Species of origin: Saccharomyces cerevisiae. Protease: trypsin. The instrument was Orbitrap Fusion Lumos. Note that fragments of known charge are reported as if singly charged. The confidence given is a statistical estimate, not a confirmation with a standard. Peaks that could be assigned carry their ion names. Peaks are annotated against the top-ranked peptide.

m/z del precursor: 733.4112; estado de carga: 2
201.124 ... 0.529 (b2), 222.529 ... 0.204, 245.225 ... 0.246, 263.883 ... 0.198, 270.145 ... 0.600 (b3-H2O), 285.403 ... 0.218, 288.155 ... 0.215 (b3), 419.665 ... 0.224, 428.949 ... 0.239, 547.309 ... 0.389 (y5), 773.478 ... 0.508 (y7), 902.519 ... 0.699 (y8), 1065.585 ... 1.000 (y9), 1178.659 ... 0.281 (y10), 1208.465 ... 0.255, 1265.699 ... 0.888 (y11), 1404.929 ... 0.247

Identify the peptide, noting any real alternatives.
SISLYELLSDVVK
Confidence in the match: very high
Runners-up: none found

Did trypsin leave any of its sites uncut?
No site was missed.

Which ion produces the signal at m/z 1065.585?
What appears at m/z 1065.585 is y9, namely the last 9 residues (YELLSDVVK), charge 1+.